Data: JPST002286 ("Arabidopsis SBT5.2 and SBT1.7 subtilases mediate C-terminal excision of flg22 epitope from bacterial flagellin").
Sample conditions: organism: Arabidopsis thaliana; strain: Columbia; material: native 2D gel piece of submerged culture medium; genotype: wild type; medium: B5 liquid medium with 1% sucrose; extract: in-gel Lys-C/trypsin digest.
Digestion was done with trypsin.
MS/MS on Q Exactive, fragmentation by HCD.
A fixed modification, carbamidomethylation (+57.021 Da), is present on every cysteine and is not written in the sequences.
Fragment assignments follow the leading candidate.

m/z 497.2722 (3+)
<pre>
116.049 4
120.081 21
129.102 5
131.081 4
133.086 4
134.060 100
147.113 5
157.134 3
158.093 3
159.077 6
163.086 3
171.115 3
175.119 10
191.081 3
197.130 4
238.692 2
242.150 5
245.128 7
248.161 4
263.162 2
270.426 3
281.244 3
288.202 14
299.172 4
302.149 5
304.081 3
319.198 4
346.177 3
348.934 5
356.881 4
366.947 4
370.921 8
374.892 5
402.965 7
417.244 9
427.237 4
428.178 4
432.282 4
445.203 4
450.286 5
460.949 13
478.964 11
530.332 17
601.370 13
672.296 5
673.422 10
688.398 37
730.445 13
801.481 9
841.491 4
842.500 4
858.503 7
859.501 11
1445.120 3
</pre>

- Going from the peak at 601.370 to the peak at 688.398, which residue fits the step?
  Subtraction gives 87.028, which matches the residue mass of serine (S) (87.032).

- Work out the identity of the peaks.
  120.08 F immonium | 131.08 a2 | 158.09 y1-17 | 159.08 b2 | 175.12 y1 | 245.13 a3 | 288.20 y2 | 346.18 internal TPF | 417.24 y3 | 428.18 b5-17 | 445.20 b5 | 530.33 y4 | 601.37 y5 | 672.30 b7-17 | 688.40 y6 | 801.48 y7

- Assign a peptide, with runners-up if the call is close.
  TGNATPFISALELR [secure, 99%]

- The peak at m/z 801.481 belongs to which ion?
  m/z: 801.481 | Ion: y7 | Description: the last 7 residues (ISALELR), charge 1+